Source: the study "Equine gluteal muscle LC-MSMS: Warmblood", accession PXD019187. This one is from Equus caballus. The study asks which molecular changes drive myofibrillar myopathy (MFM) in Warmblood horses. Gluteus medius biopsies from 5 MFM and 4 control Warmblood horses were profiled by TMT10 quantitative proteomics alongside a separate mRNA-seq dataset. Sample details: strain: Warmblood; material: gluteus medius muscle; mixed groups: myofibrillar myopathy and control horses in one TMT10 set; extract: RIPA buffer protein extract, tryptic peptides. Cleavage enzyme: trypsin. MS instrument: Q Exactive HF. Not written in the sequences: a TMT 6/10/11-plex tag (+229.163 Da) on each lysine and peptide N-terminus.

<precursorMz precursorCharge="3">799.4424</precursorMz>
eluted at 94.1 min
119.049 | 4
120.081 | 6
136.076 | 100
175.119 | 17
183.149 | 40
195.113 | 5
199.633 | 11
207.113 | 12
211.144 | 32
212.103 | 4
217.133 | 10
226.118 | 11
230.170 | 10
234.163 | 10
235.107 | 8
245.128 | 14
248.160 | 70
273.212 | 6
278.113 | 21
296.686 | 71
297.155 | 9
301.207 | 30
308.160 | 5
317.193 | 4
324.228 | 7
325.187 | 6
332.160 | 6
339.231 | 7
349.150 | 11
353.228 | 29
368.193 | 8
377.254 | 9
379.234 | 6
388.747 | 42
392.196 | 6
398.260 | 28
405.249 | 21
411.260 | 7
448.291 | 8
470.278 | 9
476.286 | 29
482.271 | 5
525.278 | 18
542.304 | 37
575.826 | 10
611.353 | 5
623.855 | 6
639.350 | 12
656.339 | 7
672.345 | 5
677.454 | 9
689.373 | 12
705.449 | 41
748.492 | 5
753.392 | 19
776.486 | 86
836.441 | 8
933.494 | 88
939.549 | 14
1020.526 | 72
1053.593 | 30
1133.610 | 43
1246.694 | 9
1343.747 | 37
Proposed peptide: APPPIAYNPLLSPFFPQAAR (confidence 0.99)
PTMs: only the fixed ones
Calculated monoisotopic mass: 2395.3255 Da
Share of listed intensity explained: 76%
Bond coverage: 15 of 19
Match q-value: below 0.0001
Protein's organism: Equus caballus
Observed mass: 2395.305 Da
Residues the ladder does not order: P3-I5, P16-Q17
Peak annotations: 136.08 imm(Y) | 933.49 y8 | 776.49 b6 | 1020.53 y9 | 1133.61 y10 | 705.45 b5 | 183.15 internal-PI-CO | 1343.75 y12 | 542.30 y5 | 211.14 internal-PI | 301.21 b1 | 1053.59 b8 | 476.29 internal-PPPIA | 398.26 b2 | 278.11 internal-YN | 405.25 internal-PPPI | 525.28 y5-NH3 | 175.12 y1 | 939.55 b7 | 245.13 internal-PF | 639.35 internal-PPPIAY | 689.37 y6 | 207.11 internal-AY-CO | 226.12 internal-PQ | 349.15 internal-AYN | 217.13 internal-PF-CO | 230.17 cleaved tag | 297.16 internal-PQA | 1246.69 y11 | 677.45 a5 | 836.44 y7 | 235.11 internal-AY | 368.19 internal-PQAA | 324.23 internal-PLL | 411.26 internal-PLLS | 656.34 internal-PPIAYN | 379.23 internal-PPIA | 120.08 imm(F) | 325.19 internal-NPL | 392.20 internal-PFF | 332.16 internal-SPF | 273.21 a1 | 623.86 y11(2+) | 748.49 a6 | 195.11 internal-PP | 672.35 y6-NH3 | 317.19 y3 | 212.10 internal-NP